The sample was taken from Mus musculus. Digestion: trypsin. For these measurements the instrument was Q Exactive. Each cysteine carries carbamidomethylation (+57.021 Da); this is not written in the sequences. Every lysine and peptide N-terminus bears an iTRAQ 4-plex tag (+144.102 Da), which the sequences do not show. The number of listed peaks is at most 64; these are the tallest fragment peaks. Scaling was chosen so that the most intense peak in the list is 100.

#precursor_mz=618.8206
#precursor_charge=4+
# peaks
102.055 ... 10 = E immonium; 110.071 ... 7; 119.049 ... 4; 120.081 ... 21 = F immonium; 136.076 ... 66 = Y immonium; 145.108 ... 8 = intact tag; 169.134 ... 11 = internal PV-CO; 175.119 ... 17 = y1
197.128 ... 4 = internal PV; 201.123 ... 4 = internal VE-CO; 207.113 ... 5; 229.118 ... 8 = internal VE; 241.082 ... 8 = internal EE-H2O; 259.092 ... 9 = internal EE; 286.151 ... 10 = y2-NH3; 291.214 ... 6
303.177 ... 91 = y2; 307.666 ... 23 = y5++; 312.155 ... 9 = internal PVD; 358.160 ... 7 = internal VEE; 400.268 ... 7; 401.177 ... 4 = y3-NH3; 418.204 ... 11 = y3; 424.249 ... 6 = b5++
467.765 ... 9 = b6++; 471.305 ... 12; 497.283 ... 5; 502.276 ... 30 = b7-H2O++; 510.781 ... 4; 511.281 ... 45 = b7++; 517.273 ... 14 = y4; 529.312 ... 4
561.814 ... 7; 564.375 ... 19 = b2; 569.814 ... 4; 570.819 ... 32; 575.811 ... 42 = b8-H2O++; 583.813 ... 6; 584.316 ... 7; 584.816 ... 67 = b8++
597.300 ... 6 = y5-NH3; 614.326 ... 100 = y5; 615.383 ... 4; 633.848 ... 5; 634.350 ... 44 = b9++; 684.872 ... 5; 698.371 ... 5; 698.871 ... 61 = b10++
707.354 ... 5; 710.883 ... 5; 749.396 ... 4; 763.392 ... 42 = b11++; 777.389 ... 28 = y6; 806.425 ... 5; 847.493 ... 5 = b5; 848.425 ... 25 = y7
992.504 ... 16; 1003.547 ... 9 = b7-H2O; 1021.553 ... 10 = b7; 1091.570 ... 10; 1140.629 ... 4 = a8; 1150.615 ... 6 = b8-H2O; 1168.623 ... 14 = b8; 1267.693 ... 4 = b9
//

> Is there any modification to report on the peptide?
Nope.

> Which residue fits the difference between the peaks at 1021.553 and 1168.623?
A residue mass of 147.068, that of phenylalanine (F), matches the observed gap of 147.070.

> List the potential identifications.
FKPGESSFVEEVAYPVDQR (prob. 0.99)

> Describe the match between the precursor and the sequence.
We calculate m/z 618.8217, so the error is -1.7 ppm.

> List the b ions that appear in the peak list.
b2, b5, b6, b7, b8, b9, b10 and b11.